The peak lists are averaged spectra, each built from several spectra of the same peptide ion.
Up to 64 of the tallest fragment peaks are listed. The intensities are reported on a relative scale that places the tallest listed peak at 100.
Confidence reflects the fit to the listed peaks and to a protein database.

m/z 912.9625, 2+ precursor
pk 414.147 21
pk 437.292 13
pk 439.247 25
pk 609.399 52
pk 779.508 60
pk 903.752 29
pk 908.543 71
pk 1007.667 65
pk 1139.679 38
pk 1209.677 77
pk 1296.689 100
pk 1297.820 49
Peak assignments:
609.399: y5
779.508: y7
908.543: y8
1209.677: y11
1296.689: y12
Leading candidate: ANPDMSAMVEGIELTL[Label:13C(6)]K, probable
Modified residues: a heavy SILAC label on L16
Elemental formula: C71[13C]6H131N19O27S2
Calculated monoisotopic mass: 1823.9105 Da
Matched intensity: 60%
Bond coverage: 5 of 16
Organism: Escherichia coli
Stretches of unproven order: A1-M5, A7-V9, G11-I12, E13-K17

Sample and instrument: The specimen is from Escherichia coli. Fragmentation type: HCD.